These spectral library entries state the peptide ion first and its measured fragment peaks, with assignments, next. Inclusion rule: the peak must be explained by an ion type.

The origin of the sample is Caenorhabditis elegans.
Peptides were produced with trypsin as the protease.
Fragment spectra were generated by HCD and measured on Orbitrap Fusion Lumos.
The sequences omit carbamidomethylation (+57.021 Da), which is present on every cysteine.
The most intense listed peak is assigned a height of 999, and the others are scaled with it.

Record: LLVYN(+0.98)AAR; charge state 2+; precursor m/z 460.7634
136.076,60 "imm. Y"; 158.092,26 "y1-NH3"; 175.119,146 "y1"; 185.165,97 "internal LV-CO"; 199.181,795 "a2"; 213.161,40 "internal LV"
227.176,600 "b2"; 229.130,27 "y2-NH3"; 235.145,65 "internal VY-CO"; 246.157,24 "y2"; 258.110,16 "internal N(+0.98)AA"; 263.140,24 "internal VY"
298.145,13 "y5²⁺"; 300.168,16 "y3-NH3"; 317.194,653 "y3"; 326.244,40 "b3"; 414.212,18 "y4-H2O"; 415.195,68 "y4-NH3"
432.221,561 "y4"; 578.260,47 "y5-NH3"; 595.284,896 "y5"; 694.353,999 "y6"; 807.436,168 "y7"
P(correct): 99%

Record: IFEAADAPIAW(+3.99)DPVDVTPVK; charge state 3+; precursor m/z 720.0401
120.081,187 "imm. F"; 129.103,74 "y1-H2O"; 147.113,140 "y1"; 169.134,164 "internal PV-CO"; 183.150,196 "internal PI-CO"; 185.128,85 "internal IA"
197.128,90 "internal PV"; 201.123,66 "internal VT"; 211.144,129 "internal PI"; 233.166,266 "a2"; 234.124,84 "internal AW(+3.99)-CO"; 258.109,93 "internal AAD"
261.161,216 "b2"; 262.120,140 "internal AW(+3.99)"; 277.120,114 "internal FE"; 282.182,148 "internal API"; 312.155,88 "internal DPV"; 343.236,345 "y3"
390.205,91 "b3"; 427.185,91 "internal DPVD"; 427.755,176 "y8²⁺"; 444.284,181 "y4"; 472.260,89 "internal PIAW(+3.99)"; 512.271,91 "internal PVDVT"
629.292,106 "b6-H2O"; 647.313,131 "b6"; 658.380,290 "y6"; 718.340,349 "b7"; 815.401,129 "b8"; 854.501,999 "y8"
969.532,568 "y9"; 1159.598,237 "y10"; 1230.628,156 "y11"; 1440.773,87 "y13"
P(correct): 90%